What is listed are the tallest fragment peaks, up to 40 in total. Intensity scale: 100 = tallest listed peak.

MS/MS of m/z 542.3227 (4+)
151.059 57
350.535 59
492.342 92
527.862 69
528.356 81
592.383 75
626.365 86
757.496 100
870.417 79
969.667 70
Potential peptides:
  QRILDEDIEALILEKVLR: highly likely
Modified residues: none
Elemental formula: C96H168N26O30
Calculated mass: 2165.2420 Da
Bond coverage: 6 of 17
From protein: 2-isopropylmalate synthase (leuA, A0A4P6HM07)
Order taken from the database: Q1-D5, E6-D7, L13-R18
Labelled peaks:
* 492.342 = y(8)(2+)
* 527.862 = y(9)(2+)
* 592.383 = y(10)(2+)
* 626.365 = b(5)
* 757.496 = y(6)
* 870.417 = b(7)

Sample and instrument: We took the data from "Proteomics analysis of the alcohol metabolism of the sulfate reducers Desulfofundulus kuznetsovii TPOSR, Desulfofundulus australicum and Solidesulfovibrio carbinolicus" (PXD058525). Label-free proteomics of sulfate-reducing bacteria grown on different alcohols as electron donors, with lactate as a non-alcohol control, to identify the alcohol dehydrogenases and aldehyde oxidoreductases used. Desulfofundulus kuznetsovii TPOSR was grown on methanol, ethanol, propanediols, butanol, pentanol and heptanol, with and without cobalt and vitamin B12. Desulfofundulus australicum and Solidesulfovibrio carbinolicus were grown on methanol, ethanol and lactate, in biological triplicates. Recorded for this sample: material: cells; genotype: wild type; treatment: electron donor: ethanol; dose: 20 mM; medium: sulfate basal medium with cobalt and vitamin B12; time: mid-exponential phase. Protease for the digest: trypsin. Spectra were recorded on Orbitrap Exploris 480 using HCD fragmentation.